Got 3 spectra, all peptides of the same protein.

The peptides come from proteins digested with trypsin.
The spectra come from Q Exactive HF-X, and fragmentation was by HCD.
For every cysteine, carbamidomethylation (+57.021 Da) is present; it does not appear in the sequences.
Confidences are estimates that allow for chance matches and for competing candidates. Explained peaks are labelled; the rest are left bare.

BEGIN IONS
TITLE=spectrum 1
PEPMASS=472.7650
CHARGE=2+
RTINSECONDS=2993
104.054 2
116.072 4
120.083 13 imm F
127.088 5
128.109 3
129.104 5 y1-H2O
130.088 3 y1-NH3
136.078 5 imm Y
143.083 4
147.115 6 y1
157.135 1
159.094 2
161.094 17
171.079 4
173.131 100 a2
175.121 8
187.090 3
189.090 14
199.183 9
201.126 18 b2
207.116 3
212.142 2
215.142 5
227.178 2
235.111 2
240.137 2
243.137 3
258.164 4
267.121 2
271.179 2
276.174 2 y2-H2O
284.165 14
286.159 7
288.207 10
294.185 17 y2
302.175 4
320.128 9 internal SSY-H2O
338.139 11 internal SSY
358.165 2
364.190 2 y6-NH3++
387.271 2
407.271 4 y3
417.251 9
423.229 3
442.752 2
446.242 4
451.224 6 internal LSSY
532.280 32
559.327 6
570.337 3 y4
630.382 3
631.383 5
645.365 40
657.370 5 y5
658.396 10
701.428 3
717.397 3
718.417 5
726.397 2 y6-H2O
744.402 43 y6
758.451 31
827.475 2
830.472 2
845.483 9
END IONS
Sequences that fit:
- SLSSYIFK: 99%

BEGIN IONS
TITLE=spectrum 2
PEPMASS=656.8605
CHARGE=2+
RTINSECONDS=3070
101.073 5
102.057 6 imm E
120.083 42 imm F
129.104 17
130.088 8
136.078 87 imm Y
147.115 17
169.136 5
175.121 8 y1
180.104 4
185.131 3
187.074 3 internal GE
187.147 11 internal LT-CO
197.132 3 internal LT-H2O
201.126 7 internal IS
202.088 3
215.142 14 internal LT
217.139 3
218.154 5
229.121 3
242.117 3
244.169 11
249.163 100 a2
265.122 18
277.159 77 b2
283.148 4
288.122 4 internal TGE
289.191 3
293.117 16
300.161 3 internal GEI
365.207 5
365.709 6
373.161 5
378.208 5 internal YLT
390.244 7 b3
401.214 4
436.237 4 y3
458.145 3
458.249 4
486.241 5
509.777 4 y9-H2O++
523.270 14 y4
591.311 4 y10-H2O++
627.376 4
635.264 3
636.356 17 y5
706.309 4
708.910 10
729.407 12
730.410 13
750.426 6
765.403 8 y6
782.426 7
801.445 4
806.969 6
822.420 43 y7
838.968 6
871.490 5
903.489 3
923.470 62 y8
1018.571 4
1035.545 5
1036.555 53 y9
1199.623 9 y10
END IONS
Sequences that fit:
- IYLTGEISNFR: 99%

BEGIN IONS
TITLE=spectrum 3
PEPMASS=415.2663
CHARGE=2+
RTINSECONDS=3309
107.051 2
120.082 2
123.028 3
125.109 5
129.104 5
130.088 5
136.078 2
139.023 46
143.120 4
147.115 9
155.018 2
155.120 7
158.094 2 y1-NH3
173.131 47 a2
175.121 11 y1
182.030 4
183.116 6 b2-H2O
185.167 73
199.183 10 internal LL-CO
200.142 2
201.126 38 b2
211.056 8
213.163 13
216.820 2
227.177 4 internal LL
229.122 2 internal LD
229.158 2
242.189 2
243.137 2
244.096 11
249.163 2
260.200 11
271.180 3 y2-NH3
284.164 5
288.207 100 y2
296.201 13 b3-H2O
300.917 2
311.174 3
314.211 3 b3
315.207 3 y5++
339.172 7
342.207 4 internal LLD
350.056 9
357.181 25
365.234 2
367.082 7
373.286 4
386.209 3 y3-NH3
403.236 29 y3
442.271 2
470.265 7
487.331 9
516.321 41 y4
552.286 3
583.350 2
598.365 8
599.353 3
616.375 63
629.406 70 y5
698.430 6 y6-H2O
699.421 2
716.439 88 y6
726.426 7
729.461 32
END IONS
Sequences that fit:
- LSLLDLR: 99%

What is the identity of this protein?
Exodeoxyribonuclease 7 large subunit (xseA, A0A2R8A1P5, Carnobacterium divergens).

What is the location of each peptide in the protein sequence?
IYLTGEISNFR (28-38), SLSSYIFK (296-303), LSLLDLR (338-344).

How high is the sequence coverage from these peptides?
In residues: 26 of 445, or 6%.